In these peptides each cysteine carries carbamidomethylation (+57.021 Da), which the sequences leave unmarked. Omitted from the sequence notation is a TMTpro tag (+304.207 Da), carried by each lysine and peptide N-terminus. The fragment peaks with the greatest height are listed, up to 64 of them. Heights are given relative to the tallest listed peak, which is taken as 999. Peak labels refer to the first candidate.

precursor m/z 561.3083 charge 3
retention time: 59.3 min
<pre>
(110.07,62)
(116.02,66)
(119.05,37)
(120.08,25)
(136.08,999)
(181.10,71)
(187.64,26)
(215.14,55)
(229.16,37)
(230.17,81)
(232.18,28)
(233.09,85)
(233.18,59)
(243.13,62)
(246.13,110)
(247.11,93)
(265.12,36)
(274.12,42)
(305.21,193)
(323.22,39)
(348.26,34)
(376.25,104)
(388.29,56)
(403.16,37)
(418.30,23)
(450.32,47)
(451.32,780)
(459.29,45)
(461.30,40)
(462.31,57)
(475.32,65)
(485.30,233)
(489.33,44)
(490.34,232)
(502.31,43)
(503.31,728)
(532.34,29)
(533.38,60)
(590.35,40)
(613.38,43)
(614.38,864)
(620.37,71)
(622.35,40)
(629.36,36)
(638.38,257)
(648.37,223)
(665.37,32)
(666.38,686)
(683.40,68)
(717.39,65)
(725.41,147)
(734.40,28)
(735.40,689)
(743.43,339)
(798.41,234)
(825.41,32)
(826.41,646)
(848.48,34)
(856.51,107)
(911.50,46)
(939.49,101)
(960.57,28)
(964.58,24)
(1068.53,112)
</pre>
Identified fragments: y1 451.32 | y2 614.38 | y3 743.43 | y4 856.51 | b2 503.31 | b3 666.38 | b4 826.41 | b5 939.49 | b6 1068.53 | y3-H2O 725.41 | b2-H2O 485.30 | b3-H2O 648.37 | a2 475.32 | a3 638.38 | a4 798.41 | a5 911.50 | internal LE-CO 215.14 | internal LE 243.13 | internal CL-CO 246.13 | internal TY-H2O 247.11 | internal TY 265.12 | internal CL 274.12 | internal CLE 403.16 | imm. Y 136.08 | tag ion 305.21
Matches:
1. PTYCLEYK 99%
PTMs: only the fixed ones | Matched intensity: 73% | Backbone bonds with an ion: 6 of 7 | Protein match: Glycerophosphocholine cholinephosphodiesterase ENPP6 (Enpp6, B0BND0) | Taxon: Rattus norvegicus | Precursor neutral mass: 1680.903 Da | Order not shown by the fragments: P1-T2

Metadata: Origin (species): Rattus norvegicus. The sample: material: hippocampus; time: aged (70 weeks old at start); tmt mix: ethanol gavage and water gavage rats; fraction: 6. Digestion of the proteins employed trypsin. For these measurements the instrument was Q Exactive HF.